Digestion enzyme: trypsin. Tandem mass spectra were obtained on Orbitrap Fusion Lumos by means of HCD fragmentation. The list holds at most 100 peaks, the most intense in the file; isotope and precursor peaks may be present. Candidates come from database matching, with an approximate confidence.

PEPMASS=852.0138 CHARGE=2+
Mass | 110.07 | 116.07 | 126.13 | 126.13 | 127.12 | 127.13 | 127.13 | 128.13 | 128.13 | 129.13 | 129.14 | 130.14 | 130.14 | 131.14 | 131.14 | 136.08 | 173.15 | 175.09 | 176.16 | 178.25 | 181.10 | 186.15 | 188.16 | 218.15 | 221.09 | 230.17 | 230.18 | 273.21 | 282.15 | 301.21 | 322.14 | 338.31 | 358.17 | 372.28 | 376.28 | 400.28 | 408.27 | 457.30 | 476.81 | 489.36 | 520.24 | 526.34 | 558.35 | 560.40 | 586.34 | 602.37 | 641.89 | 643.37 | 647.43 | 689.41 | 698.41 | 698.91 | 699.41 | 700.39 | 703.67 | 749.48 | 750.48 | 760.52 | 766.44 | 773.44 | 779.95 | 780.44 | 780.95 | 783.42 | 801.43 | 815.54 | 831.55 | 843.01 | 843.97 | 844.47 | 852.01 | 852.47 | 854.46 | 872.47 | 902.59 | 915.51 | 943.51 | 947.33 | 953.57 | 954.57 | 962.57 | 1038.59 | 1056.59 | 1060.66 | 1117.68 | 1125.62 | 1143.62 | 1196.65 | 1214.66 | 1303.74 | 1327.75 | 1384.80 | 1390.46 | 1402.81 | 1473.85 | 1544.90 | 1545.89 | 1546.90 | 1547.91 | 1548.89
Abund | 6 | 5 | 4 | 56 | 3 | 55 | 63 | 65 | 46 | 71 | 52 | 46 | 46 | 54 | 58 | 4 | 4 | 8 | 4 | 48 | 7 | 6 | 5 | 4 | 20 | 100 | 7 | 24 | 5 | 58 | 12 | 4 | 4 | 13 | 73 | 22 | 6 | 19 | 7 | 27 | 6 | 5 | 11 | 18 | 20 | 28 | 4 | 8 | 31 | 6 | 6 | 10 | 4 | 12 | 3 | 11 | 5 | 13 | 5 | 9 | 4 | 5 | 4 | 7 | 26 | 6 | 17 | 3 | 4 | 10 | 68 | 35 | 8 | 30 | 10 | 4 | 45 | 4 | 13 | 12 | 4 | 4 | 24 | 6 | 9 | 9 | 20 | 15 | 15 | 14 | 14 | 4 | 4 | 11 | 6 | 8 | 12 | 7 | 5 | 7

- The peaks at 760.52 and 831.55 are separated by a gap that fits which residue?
  Observed 71.03, residue mass 71.04, matched to alanine (A).

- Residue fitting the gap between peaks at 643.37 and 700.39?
  Gap of 57.02 observed, consistent with residue mass 57.02 for glycine (G).

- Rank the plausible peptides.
  (tmt)-AVGEGGTAALSAIK(tmt), confident

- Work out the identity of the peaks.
  230.17 whole tag, 376.28 y1, 129.13 reporter, 852.01 prec++, 128.13 reporter, 127.13 reporter, 131.14 reporter, 301.21 b1, 126.13 reporter, 127.13 reporter, 131.14 reporter, 129.14 reporter, 130.14 reporter, 128.13 reporter, 130.14 reporter, 943.51 b9, 647.43 y4, 872.47 b8, 489.36 y2, 801.43 b7, 273.21 a1, 1056.59 b10, 400.28 b2, 586.34 b4, 1143.62 b11, 457.30 b3, 560.40 y3, 831.55 y6, 1196.65 b12-H2O, 1214.66 b12, 1303.74 y12, 1327.75 b13, 760.52 y5, 372.28 a2, 700.39 b6, 558.35 a4, 1402.81 y13, 844.47 a8, 902.59 y7, 1125.62 b11-H2O, 1117.68 y10, 773.44 a7, 854.46 b8-H2O, 643.37 b5, 783.42 b7-H2O, 1060.66 y9, 126.13 reporter, 1384.80 y13-H2O, 1038.59 b10-H2O, 915.51 a9, 843.01 prec-H2O++, 127.12 reporter

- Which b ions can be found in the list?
  b1, b2, b3, b4, b5, b6, b7, b8, b9, b10, b11, b12 and b13.

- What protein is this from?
  Thioredoxin-disulfide reductase (Dhaf_2475, B8FU89), residues 272 to 285.

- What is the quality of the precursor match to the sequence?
  Theory gives m/z 852.0088; the error is then +5.8 ppm.

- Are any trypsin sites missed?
  None were missed.